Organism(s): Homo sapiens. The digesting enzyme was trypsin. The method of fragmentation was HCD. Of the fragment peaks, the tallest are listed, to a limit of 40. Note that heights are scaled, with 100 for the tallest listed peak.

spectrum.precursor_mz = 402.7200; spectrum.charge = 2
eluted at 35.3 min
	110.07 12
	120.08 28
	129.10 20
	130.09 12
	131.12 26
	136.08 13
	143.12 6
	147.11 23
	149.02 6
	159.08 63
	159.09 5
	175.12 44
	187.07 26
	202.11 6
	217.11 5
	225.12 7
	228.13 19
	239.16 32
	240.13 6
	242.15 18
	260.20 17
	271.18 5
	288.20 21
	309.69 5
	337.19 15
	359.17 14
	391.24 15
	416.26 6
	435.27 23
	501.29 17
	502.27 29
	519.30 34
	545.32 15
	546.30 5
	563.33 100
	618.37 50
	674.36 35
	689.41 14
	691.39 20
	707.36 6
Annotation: y1 147.11, y2 260.20, y3 391.24, y4 519.30, y5 618.37, y5 2+ 309.69, y6 689.41, b2 187.07, y1-H2O 129.10, y1-NH3 130.09, y4-H2O 501.29, y4-NH3 502.27, a2 159.08, internal-VQM 359.17
Matches:
1. N(deam)AVQMLK (prob. 99%)
Modifications: deamidation on N1; Precursor mass error: +5.4 ppm; Explained intensity: 41%; Cleavages seen: 6 of 6; Protein: 3'-5' RNA helicase YTHDC2 (YTHDC2, Q9H6S0); Organism: Homo sapiens; Neutral mass: 803.425 Da; Order not fixed by the main ion series: none